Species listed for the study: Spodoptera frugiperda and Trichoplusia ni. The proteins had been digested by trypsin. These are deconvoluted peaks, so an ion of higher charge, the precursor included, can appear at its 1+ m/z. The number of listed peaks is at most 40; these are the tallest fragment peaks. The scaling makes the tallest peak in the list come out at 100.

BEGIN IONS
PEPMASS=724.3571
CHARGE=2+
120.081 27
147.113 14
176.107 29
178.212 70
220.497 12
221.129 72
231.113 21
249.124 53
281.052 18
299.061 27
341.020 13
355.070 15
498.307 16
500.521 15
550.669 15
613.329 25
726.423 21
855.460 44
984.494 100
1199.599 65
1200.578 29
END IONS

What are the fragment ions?
mz,ion
147.113,y1 +K
498.307,y4 +THL
613.329,y5 +D
726.423,y6 +L
855.460,y7 +E
984.494,y8 +E
1199.599,y10 +SQ
249.124,b2 +FT
231.113,b2-H2O
221.129,a2
120.081,imm F

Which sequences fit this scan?
FTSQEELDTHLK
Confidence: near certain, 99%
Close rivals: none

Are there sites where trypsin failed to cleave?
It has none.

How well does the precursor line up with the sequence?
Taking 724.3568 as the calculated m/z, the error equals +0.4 ppm.

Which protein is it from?
Uncharacterized protein LOC113493124 (LOC113493124, A0A7E5VEQ8, Trichoplusia ni), residues 790 to 801.

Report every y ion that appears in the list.
y1, y4, y5, y6, y7, y8 and y10.